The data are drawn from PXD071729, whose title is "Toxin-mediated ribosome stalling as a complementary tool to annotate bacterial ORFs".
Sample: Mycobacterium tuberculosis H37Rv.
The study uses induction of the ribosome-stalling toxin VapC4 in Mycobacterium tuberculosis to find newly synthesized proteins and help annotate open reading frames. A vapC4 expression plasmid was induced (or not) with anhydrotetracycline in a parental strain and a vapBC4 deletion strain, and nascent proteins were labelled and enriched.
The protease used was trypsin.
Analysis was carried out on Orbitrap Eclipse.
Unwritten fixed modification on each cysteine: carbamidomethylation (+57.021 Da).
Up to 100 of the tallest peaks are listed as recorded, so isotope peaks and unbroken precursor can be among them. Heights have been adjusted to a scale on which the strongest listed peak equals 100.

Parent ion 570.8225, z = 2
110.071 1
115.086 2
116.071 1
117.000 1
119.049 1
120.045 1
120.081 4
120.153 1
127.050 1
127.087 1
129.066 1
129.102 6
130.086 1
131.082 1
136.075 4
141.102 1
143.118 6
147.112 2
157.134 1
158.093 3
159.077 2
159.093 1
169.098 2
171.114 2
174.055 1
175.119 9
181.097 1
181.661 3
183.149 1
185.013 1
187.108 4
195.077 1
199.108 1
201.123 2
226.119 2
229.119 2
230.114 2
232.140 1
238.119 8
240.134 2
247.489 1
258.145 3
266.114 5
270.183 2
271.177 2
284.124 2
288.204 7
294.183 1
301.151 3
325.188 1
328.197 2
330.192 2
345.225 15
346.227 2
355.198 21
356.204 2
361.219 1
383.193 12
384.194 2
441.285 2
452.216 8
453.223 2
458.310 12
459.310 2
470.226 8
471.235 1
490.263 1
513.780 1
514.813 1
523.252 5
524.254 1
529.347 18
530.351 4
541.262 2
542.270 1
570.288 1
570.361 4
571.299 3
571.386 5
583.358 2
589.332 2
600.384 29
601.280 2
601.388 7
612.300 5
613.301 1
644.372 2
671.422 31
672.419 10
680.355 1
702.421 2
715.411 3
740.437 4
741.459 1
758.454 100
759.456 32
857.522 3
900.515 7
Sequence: (pyro)-QTAVSAAALGLR - 0.99
Modifications: cyclisation to pyroglutamate on the N-terminus; Chemical formula: C49H85N15O16; Calculated monoisotopic mass: 1139.6299 Da; Error: +0.5 ppm; Intensity explained: 80%; Bond coverage: 9 of 11; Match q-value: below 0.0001; Taxon: Mycobacterium tuberculosis; Stretches of unproven order: Q1-A3
What each peak is: 131.08 (int. SA-CO); 143.12 (int. AV-CO); 158.09 (y1-NH3); 159.08 (int. SA); 169.10 (int. VS-H2O); 171.11 (int. AV); 175.12 (y1); 187.11 (int. VS); 195.08 (b2-H2O); 230.11 (int. SAA); 240.13 (int. AVS-H2O); 258.15 (int. AVS); 266.11 (b3-H2O); 271.18 (y2-NH3); 284.12 (b3); 288.20 (y2); 301.15 (int. SAAA); 328.20 (y3-NH3); 345.23 (y3); 346.23 (y3 13C); 355.20 (a4); 356.20 (a4 13C); 383.19 (b4); 384.19 (b4 13C); 441.29 (y4-NH3); 452.22 (b5-H2O); 453.22 (b5-H2O 13C); 458.31 (y4); 459.31 (y4 13C); 470.23 (b5); 523.25 (b6-H2O); 524.25 (b6-H2O 13C); 529.35 (y5); 530.35 (y5 13C); 541.26 (b6); 542.27 (b6 13C); 583.36 (y6-NH3); 600.38 (y6); 601.39 (y6 13C); 612.30 (b7); 613.30 (b7 13C); 671.42 (y7); 672.42 (y7 13C); 740.44 (y8-H2O); 758.45 (y8); 759.46 (y8 13C); 857.52 (y9)